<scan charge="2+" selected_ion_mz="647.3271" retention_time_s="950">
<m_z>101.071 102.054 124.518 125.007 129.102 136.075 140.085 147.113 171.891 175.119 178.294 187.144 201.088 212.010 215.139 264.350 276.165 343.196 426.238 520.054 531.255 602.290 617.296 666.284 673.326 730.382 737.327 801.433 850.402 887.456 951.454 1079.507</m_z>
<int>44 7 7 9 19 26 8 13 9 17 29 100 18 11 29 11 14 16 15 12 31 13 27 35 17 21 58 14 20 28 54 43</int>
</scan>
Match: TLQTLANM[+15.9949]ETR [high]
PTMs: oxidation on M8
Elemental formula: C52H92N16O20S
Theoretical neutral mass: 1292.6395 Da
Taxon: Xenopus laevis
Measured neutral mass: 1292.640 Da
Residues the ladder does not order: T1-L2, N7-E9
Peak annotations: 101.071 (imm(Q)); 102.054 (imm(E)); 175.119 (y1+); 187.144 (a2+); 215.139 (b2+); 276.165 (y2+); 343.196 (b3+); 426.238 (b4-H2O+); 531.255 (y9-H2O++); 602.290 (y5-CH4SO+); 666.284 (y5+); 673.326 (y6-CH4SO+); 737.327 (y6+); 850.402 (y7+); 887.456 (y8-CH4SO+); 951.454 (y8+); 1079.507 (y9+)

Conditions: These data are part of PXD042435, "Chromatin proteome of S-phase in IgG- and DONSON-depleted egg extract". The sample material stems from Xenopus laevis. Protein digestion was performed with trypsin. Note that the instrument was Orbitrap Fusion Lumos.